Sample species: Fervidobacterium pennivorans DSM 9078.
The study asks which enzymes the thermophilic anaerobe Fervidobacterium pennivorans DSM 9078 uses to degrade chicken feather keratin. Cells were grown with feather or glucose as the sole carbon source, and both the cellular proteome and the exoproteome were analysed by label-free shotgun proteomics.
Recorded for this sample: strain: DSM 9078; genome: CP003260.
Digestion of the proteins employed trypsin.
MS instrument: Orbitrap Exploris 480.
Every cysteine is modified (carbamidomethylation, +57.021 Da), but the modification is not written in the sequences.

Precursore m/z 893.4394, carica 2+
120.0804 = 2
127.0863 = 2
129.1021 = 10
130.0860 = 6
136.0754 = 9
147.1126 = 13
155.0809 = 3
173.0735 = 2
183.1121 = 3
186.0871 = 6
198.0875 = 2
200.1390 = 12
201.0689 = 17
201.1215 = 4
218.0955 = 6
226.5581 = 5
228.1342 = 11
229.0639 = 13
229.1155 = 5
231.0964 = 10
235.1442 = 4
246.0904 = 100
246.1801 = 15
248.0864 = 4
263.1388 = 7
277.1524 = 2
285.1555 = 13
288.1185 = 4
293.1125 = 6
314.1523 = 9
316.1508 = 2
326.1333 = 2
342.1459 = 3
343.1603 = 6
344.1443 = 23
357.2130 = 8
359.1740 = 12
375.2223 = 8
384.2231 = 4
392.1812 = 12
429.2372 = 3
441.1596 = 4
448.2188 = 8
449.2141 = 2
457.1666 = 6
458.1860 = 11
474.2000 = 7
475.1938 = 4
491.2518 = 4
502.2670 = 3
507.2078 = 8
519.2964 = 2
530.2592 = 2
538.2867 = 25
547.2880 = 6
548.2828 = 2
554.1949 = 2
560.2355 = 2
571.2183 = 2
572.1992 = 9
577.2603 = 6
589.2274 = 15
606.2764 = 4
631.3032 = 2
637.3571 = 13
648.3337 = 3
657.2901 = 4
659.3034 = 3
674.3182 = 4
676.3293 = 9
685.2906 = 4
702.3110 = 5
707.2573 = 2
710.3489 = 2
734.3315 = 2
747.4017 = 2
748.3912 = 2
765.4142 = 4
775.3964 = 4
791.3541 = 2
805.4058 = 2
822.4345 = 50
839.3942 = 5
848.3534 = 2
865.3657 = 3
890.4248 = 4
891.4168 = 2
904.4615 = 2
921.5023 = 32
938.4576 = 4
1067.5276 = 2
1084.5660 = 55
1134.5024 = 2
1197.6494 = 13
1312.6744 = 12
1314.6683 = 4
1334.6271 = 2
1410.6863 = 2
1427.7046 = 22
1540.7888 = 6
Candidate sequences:
1. MNIDDIYVGQVYEVK, probability 0.99
Formula: C80H124N18O26S
Theoretical neutral mass: 1784.8655 Da
Bonds covered: 13 of 14
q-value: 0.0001
From protein: Acyl dehydratase (Ferpe_0542, H9UAY7)
Precursor neutral mass: 1784.864 Da
Order taken from the database: M1-N2
Fragment assignments: 147.1126: y1 | 246.1801: y2 | 375.2223: y3 | 538.2867: y4 | 637.3571: y5 | 765.4142: y6 | 822.4345: y7 | 921.5023: y8 | 1084.5660: y9 | 1197.6494: y10 | 1312.6744: y11 | 1427.7046: y12 | 1540.7888: y13 | 246.0904: b2 | 359.1740: b3 | 474.2000: b4 | 589.2274: b5 | 702.3110: b6 | 129.1021: y1-H2O | 130.0860: y1-NH3 | 357.2130: y3-H2O | 747.4017: y6-H2O | 748.3912: y6-NH3 | 805.4058: y7-NH3 | 648.3337: y11-NH3++ | 1410.6863: y12-NH3 | 229.0639: b2-NH3 | 342.1459: b3-NH3 | 571.2183: b5-H2O | 572.1992: b5-NH3 | 685.2906: b6-NH3 | 848.3534: b7-NH3 | 218.0955: a2 | 674.3182: a6 | 186.0871: int(GQ) | 200.1390: int(NI-CO) | 228.1342: int(NI) | 235.1442: int(YV-CO) | 263.1388: int(YV) | 277.1524: int(IY) | 285.1555: int(VGQ) | 293.1125: int(YE) | 343.1603: int(NID) | 344.1443: int(IDD) | 384.2231: int(VGQV) | 392.1812: int(DIY) | 448.2188: int(YVGQ) | 458.1860: int(NIDD) | 491.2518: int(DIYV) | 507.2078: int(DDIY) | 136.0754: immonium Y